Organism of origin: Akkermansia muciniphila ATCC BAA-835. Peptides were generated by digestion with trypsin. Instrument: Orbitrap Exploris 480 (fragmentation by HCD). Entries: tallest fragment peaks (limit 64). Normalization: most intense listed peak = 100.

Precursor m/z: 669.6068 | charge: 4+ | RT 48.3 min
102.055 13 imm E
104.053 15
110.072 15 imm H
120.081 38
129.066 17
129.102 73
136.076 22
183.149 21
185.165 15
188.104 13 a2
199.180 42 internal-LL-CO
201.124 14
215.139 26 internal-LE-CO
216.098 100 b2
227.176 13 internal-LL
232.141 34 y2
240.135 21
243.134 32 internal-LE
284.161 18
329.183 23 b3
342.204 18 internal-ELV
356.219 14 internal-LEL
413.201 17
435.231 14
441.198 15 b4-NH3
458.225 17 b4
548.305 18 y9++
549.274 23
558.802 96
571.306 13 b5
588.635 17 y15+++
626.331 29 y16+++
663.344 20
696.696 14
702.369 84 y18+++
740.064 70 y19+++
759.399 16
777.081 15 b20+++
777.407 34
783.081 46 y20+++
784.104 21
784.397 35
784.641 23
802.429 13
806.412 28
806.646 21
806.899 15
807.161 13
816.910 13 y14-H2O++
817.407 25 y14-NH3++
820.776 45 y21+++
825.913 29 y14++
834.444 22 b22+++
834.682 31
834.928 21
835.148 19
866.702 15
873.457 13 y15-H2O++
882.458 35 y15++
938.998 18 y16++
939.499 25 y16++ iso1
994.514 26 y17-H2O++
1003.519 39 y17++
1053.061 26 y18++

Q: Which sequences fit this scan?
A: TNLELVELLCSHLDELRPRPDGR, probability 0.99